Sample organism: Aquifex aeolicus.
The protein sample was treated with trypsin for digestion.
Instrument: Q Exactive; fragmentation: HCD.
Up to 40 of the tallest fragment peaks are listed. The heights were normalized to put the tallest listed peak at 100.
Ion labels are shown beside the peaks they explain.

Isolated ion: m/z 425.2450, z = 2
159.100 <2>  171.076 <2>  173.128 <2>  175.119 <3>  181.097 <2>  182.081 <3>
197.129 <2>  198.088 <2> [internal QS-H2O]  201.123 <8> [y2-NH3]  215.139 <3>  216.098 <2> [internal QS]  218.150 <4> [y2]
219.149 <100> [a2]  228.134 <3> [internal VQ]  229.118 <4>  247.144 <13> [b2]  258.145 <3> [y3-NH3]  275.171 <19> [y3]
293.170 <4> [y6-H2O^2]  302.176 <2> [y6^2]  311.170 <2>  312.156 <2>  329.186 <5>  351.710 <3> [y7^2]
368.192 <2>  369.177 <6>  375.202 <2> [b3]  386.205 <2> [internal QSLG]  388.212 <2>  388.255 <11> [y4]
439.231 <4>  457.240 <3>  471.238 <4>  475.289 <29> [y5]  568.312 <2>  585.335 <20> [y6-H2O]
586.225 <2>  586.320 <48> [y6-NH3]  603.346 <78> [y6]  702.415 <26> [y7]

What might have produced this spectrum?
FVQSLGAK
Confidence in the match: very strong, 99%

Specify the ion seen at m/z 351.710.
The signal at m/z 351.710 is annotated y7^2: the last 7 residues (VQSLGAK), charge 2+.

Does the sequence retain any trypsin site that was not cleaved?
Count: 0.

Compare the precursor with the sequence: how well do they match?
Theoretical m/z 425.2451; mass error -0.2 ppm.

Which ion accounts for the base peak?
m/z 219.149 is labelled a2, which refers to the first 2 residues (FV), charge 1+, minus CO.